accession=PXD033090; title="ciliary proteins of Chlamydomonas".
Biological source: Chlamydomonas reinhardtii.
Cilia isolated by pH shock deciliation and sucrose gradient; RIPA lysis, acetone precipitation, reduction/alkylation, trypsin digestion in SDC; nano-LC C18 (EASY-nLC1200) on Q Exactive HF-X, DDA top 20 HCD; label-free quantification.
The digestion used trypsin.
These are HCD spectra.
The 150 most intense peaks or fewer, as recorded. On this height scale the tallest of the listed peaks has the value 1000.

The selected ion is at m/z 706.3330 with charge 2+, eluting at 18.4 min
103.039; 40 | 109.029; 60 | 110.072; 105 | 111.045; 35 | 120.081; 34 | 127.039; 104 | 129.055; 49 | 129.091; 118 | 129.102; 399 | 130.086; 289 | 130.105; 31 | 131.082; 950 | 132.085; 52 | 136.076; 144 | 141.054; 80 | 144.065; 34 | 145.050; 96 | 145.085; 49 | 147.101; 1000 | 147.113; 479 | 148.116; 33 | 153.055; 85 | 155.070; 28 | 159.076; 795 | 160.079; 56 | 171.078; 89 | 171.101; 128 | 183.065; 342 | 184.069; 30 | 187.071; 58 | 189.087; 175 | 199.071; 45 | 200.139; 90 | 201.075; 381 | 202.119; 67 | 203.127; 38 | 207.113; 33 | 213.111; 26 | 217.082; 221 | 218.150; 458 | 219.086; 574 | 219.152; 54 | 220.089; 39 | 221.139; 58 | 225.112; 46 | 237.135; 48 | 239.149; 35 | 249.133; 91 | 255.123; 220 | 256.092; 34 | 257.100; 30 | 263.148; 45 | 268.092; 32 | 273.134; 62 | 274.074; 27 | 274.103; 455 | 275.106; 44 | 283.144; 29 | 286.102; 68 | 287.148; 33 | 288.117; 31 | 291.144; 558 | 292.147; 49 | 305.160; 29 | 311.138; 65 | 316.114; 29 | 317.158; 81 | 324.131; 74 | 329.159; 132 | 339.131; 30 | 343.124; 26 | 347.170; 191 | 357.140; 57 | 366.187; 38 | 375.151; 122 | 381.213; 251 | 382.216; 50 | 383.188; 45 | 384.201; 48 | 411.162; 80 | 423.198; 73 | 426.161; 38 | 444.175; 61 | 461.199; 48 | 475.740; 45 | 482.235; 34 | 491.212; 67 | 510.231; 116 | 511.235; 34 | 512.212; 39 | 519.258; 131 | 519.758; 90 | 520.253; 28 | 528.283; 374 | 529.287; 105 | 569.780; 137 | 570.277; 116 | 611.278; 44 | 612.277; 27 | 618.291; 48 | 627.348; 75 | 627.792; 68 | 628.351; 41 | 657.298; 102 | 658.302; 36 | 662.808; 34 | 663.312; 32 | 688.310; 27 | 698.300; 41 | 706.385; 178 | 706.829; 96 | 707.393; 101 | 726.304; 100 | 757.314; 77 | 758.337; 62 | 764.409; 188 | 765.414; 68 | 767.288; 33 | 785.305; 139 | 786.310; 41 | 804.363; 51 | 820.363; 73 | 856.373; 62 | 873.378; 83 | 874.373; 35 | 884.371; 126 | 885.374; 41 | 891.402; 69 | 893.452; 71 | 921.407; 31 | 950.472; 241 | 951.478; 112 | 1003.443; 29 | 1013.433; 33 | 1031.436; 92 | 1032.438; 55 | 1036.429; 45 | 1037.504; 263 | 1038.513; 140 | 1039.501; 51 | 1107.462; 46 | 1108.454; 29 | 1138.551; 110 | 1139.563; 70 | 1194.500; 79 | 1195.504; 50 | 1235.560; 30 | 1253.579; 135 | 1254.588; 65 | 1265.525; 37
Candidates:
#1 SADTSGEHVFYAK, 99%
Elemental formula: C62H90N16O22; Bond coverage: 12 of 12; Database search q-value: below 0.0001; Residues the ladder does not order: none
Identified fragments:
110.072,immonium H
120.081,immonium F
129.102,y1-H2O
130.086,y1-NH3
130.105,y1-H2O M+1
131.082,a2
132.085,a2 M+1
136.076,immonium Y
147.113,y1
148.116,y1 M+1
159.076,b2
160.079,b2 M+1
171.078,TS-H2O internal
187.071,AD internal
189.087,TS internal
199.071,DT-H2O internal
200.139,y2-H2O
217.082,DT internal
218.150,y2
219.152,y2 M+1
237.135,HV internal
256.092,b3-H2O
274.103,b3
275.106,b3 M+1
283.144,FY-CO internal
288.117,ADT internal
311.138,FY internal
324.131,GEH internal
357.140,b4-H2O
375.151,b4
381.213,y3
382.216,y3 M+1
384.201,HVF internal
411.162,SGEH internal
423.198,GEHV internal
444.175,b5-H2O
475.740,y8++
519.258,y9++
519.758,y9++ M+1
528.283,y4
529.287,y4 M+1
569.780,y10++
570.277,y10++ M+1
618.291,y11-H2O++
627.348,y5
628.351,y5 M+1
662.808,y12++
663.312,y12++ M+1
757.314,a8
764.409,y6
765.414,y6 M+1
767.288,b8-H2O
785.305,b8
786.310,b8 M+1
856.373,a9
884.371,b9
885.374,b9 M+1
893.452,y7
950.472,y8
951.478,y8 M+1
1003.443,a10
1013.433,b10-H2O
1031.436,b10
1032.438,b10 M+1
1037.504,y9
1038.513,y9 M+1
1138.551,y10
1139.563,y10 M+1
1194.500,b11
1195.504,b11 M+1
1235.560,y11-H2O
1253.579,y11
1254.588,y11 M+1